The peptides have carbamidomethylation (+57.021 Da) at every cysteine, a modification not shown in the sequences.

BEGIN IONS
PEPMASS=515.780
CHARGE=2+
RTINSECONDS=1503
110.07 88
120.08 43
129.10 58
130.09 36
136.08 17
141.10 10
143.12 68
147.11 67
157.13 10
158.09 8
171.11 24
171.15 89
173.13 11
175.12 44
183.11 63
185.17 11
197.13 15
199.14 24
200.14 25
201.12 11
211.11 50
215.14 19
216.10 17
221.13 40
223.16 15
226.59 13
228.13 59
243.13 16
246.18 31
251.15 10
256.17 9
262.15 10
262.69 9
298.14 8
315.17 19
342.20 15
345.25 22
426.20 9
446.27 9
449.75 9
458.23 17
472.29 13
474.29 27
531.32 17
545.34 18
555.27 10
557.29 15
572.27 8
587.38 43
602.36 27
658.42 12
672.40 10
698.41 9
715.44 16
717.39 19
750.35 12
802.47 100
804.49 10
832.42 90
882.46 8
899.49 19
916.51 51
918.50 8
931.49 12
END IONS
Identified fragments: 175.12 is y1 +R; 262.15 is y2 +S; 531.32 is y5 +GVL; 602.36 is y6 +A; 717.39 is y7 +D; 832.42 is y8 +D; 931.49 is y9 +V; 199.14 is b2 +VV; 158.09 is y1-NH3; 171.15 is a2; 228.13 is AGV internal
Putative peptide: VVDDAGVLSR
Match probability: 0.99
Modifications: none | Calculated monoisotopic mass: 1029.5455 Da | Matched intensity: 24% | Bond coverage: 7 of 9 | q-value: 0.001 | Source protein: UPF0603 protein At1g54780, chloroplastic (At1g54780, Q9ZVL6) | Protein's organism: Arabidopsis thaliana | Precursor neutral mass: 1029.545 Da | Specificity: one end was not made by the enzyme | Residues the ladder does not order: G6-L8

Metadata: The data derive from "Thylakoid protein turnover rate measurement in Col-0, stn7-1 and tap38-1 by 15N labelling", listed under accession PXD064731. Sample source (organism): Arabidopsis thaliana. Enzyme used for proteolysis: trypsin. Measured on Orbitrap Exploris 240 (HCD).